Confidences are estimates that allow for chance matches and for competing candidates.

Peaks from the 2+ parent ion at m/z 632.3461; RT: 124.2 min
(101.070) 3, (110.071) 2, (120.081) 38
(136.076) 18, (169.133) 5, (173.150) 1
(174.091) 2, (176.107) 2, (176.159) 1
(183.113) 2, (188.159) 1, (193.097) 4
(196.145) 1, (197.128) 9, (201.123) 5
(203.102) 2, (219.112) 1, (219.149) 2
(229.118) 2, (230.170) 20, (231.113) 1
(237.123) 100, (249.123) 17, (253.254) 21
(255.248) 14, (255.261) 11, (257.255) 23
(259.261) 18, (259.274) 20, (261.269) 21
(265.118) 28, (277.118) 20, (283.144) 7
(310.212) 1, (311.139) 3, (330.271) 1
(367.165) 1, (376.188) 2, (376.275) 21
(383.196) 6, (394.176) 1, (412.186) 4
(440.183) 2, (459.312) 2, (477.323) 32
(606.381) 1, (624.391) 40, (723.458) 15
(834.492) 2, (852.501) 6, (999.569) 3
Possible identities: {"TYFEVFTK[TMT6plex]": "99%"}
Mods: a TMT 6/10/11-plex tag on K8; Elemental formula: C59[13C]4H91N10[15N]O16; Monoisotopic mass: 1262.6750 Da; Precursor error: +2.1 ppm; Bond coverage: 6 of 7; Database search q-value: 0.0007; Precursor neutral mass: 1262.678 Da; Stretches of unproven order: T1-Y2
Peak annotations:
120.081	imm(F)
136.076	imm(Y)
201.123	int. EV-CO
229.118	int. EV
230.170	whole tag
231.113	int. FT-H2O
237.123	a2
249.123	int. FT
265.118	b2
277.118	int. FE
283.144	int. YF-CO
311.139	int. YF
376.188	int. FEV
376.275	y1
394.176	b3-H2O
412.186	b3
440.183	int. YFE
459.312	y2-H2O
477.323	y2
606.381	y3-H2O
624.391	y3
723.458	y4
834.492	y5-H2O
852.501	y5
999.569	y6

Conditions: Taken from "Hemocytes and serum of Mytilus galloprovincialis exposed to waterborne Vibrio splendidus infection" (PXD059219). Origin (species): Mytilus galloprovincialis. The sample: run type: fraction series; material: hemocytes; tmt mix: 5 control and 5 Vibrio splendidus infected pools; fraction: high pH fraction 5. Digestion protease: trypsin. Measured on LTQ Orbitrap Elite.